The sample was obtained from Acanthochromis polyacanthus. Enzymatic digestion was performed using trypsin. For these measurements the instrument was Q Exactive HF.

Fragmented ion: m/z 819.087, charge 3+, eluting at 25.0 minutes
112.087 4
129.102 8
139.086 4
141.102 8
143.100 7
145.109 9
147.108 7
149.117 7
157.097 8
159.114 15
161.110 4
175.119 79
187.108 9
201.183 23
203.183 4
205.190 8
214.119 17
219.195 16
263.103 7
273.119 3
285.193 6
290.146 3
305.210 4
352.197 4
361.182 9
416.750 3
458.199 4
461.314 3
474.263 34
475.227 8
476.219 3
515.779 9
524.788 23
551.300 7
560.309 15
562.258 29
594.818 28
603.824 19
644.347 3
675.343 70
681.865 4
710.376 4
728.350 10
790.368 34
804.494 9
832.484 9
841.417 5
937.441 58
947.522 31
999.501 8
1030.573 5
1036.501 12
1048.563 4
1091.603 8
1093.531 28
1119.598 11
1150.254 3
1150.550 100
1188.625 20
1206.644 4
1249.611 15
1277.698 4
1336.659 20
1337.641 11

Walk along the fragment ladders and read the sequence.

The precursor ion at m/z 819.087 carries charge 3+, so its neutral mass is 2454.239 Da.

The y ions, taken from the C-terminus, build up from water plus a proton (19.018):
y1 175.119: +156.101 = R
y2 290.146: +115.027 = D
y3 361.182: +71.036 = A
y4 475.227: +114.045 = N
y5 562.258: +87.031 = S
y6 675.343: +113.085 = L/I
y7 790.368: +115.025 = D
y8 937.441: +147.073 = F
y9 1036.501: +99.060 = V
y10 1093.531: +57.030 = G
y11 1150.550: +57.019 = G
y12 1249.611: +99.061 = V
y13 1336.659: +87.048 = S
Subtract the last y ion from the whole peptide (MH+): 1118.59 = a gap, not read here

b ladder, starting at 1.007 for a proton, read from the N-terminus:
b1 461.314: +460.307 = R with the terminal +304.21
b(n) 832.484: +371.170 = a gap, not read here
b(n) 947.522: +115.038 = D
b(n) 1048.563: +101.041 = T
b(n) 1119.598: +71.035 = A
b(n) 1206.644: +87.046 = S

Result: [iTRAQ8plex]-R{371.170}DTASVGGVFDLSNADR, incomplete where a mass is shown. L stands for leucine or isoleucine, which have the same mass.

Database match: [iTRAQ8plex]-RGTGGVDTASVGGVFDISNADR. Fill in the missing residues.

GTGGV weighs 371.180, for the gap of 371.170.
Total: 2454.241 Da calculated, 2454.239 Da from the precursor.

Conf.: confident
Annotated peaks:
112.087: R-NH3 immonium
129.102: int GV-CO
157.097: int GV
159.114: int SV-CO
175.119: y1
187.108: int SV
214.119: int GGV
263.103: int FD
273.119: y2-NH3
290.146: y2
305.210: intact tag
361.182: y3
416.750: b6²⁺
458.199: y4-NH3
461.314: b1
474.263: b7²⁺
475.227: y4
515.779: b8-H2O²⁺
524.788: b8²⁺
551.300: b9-H2O²⁺
560.309: b9²⁺
562.258: y5
594.818: b10-H2O²⁺
603.824: b10²⁺
644.347: b11-H2O²⁺
675.343: y6
681.865: b12²⁺
710.376: b13²⁺
790.368: y7
804.494: a6
832.484: b6
937.441: y8
947.522: b7
1030.573: b8-H2O
1036.501: y9
1048.563: b8
1093.531: y10
1119.598: b9
1150.550: y11
1188.625: b10-H2O
1206.644: b10
1249.611: y12
1336.659: y13